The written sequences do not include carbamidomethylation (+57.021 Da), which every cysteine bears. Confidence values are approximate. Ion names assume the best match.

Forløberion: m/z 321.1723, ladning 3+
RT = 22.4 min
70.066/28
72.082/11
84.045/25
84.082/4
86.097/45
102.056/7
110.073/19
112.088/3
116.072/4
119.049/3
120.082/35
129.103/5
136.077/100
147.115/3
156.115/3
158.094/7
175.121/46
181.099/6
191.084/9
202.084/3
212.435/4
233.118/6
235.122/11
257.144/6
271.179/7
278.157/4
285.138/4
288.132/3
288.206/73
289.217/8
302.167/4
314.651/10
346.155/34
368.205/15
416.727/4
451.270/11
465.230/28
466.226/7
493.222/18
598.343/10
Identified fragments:
- 70.066: immonium P
- 84.045: immonium E-H2O
- 86.097: immonium L/I
- 102.056: a1+
- 110.073: immonium H
- 112.088: immonium R-NH3
- 120.082: immonium F
- 136.077: immonium Y
- 158.094: y1-NH3+
- 175.121: y1+
- 235.122: int. PH
- 257.144: int. HF-CO
- 271.179: y2-NH3+
- 278.157: y6+++
- 285.138: int. HF
- 288.206: y2+
- 346.155: b3-H2O+
- 368.205: y5++
- 416.727: y6++
- 451.270: y3+
- 493.222: b4-H2O+
- 598.343: y4+
Candidate: EPHFYLR
Match probability: 99%
Alternative assignments: none found
Modified residues: none; Formula: C46H64N12O11; Calculated mass: 960.4818 Da; Backbone bonds with an ion: 6 of 6; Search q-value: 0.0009; From protein: Forkhead box protein K1 (FOXK1, P85037); Taxon: Homo sapiens; Neutral mass: 960.495 Da; Peptide ends: one end was not made by the enzyme; Order taken from the database: none

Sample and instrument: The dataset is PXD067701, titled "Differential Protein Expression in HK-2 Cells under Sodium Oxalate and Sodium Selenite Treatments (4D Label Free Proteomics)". Species: Homo sapiens. Experimental condition: strain: HK-2; material: cells; treatment: sodium oxalate. Digestion: trypsin. Spectra were recorded on Q Exactive using HCD fragmentation.